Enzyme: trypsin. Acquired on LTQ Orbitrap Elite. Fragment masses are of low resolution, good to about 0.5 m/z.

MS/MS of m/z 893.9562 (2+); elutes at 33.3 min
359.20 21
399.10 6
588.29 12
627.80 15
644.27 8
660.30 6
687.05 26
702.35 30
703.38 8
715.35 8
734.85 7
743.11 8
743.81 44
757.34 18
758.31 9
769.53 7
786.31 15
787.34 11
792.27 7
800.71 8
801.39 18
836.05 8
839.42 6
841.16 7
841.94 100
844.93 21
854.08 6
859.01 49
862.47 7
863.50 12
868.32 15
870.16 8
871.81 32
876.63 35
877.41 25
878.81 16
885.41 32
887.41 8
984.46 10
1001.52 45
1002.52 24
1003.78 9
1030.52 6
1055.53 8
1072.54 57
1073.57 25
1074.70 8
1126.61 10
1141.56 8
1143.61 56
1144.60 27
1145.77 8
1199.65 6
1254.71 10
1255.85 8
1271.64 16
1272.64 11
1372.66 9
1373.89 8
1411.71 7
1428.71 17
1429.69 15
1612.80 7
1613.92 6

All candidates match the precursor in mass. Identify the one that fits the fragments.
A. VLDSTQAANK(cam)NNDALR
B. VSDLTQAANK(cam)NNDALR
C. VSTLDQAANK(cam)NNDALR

VSDLTQAANK(cam)NNDALR (B). Totals of matched b and y ions: 16 for A, 18 for B and 15 for C.

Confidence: 0.90
Interpreted peaks:
y3	359.20
y5	588.29
b6	644.27
y12++	687.05
y6	702.35
y6 isotope	703.38
b7	715.35
y13++	743.81
b8	786.31
y14++	801.39
precursor-H2O++	885.41
y7	887.41
y8-NH3	984.46
y8	1001.52
y8 isotope	1002.52
y9-NH3	1055.53
y9	1072.54
y9 isotope	1073.57
y10-NH3	1126.61
y10	1143.61
y10 isotope	1144.60
b11	1199.65
y11-NH3	1254.71
y11-NH3 isotope	1255.85
y11	1271.64
y11 isotope	1272.64
y12	1372.66
b13-NH3	1411.71
b13	1428.71
b13 isotope	1429.69
b15	1612.80
b15 isotope	1613.92